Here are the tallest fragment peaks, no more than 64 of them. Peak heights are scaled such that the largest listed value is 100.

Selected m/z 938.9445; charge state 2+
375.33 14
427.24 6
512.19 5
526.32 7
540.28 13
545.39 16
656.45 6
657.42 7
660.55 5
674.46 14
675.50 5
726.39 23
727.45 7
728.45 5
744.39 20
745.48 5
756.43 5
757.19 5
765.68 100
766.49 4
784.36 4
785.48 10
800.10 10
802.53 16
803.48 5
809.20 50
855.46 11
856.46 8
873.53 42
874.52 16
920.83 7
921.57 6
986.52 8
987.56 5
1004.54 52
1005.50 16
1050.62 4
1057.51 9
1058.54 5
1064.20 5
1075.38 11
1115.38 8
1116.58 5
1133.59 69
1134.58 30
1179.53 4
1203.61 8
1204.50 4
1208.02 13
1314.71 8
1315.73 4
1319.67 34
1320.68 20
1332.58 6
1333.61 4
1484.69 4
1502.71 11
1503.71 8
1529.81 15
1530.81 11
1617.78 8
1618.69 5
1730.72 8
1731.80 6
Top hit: EMSPLWEMAQEGIDIK
Confidence: confident
Elemental formula: C82H129N19O27S2
Monoisotopic mass: 1875.8747 Da
Error: -0.1 ppm
Explained intensity: 87%
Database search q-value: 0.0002
Measured neutral mass: 1875.874 Da
Order not fixed by the main ion series: E1-M2, P4-L5, G12-I13
Annotation:
375.33 14 y3
427.24 6 b4-H2O
512.19 5 none
526.32 7 none
540.28 13 b5-H2O
545.39 16 y5
656.45 6 y6-H2O
657.42 7 y6-NH3
660.55 5 y11²⁺
674.46 14 y6
675.50 5 y6 isotope
726.39 23 b6-H2O
727.45 7 b6-H2O isotope
728.45 5 none
744.39 20 b6
745.48 5 b6 isotope
756.43 5 y13-H2O²⁺
757.19 5 none
765.68 100 y13²⁺
766.49 4 none
784.36 4 none
785.48 10 y7-NH3
800.10 10 y14-H2O²⁺
802.53 16 y7
803.48 5 y7 isotope
809.20 50 y14²⁺
855.46 11 b7-H2O or y8-H2O
856.46 8 none
873.53 42 y8
874.52 16 none
920.83 7 none
921.57 6 none
986.52 8 y9-H2O or b8-H2O
987.56 5 none
1004.54 52 y9
1005.50 16 y9 isotope
1050.62 4 none
1057.51 9 b9-H2O
1058.54 5 b9-H2O isotope
1064.20 5 none
1075.38 11 b9
1115.38 8 none
1116.58 5 none
1133.59 69 y10
1134.58 30 y10 isotope
1179.53 4 none
1203.61 8 b10
1204.50 4 b10 isotope
1208.02 13 none
1314.71 8 b11-H2O
1315.73 4 none
1319.67 34 y11
1320.68 20 y11 isotope
1332.58 6 b11
1333.61 4 b11 isotope
1484.69 4 b13-H2O
1502.71 11 b13
1503.71 8 b13 isotope
1529.81 15 y13
1530.81 11 y13 isotope
1617.78 8 b14
1618.69 5 b14 isotope
1730.72 8 b15
1731.80 6 b15 isotope

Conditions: Biological source: Magallana gigas. Gill mitochondria isolated; total proteins separated by 1D PAGE and in-gel trypsin digested (LTQ Orbitrap Classic), or phosphoproteins enriched with Pro-Q Diamond, short 1D PAGE cleanup, in-gel digestion, StageTips; C18 nanoLC, data-dependent CID MS/MS on LTQ Orbitrap Velos. Sample details: material: gill mitochondria; extract: phosphoprotein-enriched mitochondrial proteins. The digestion used trypsin. The fragment scans are low resolution (about ±0.5 m/z).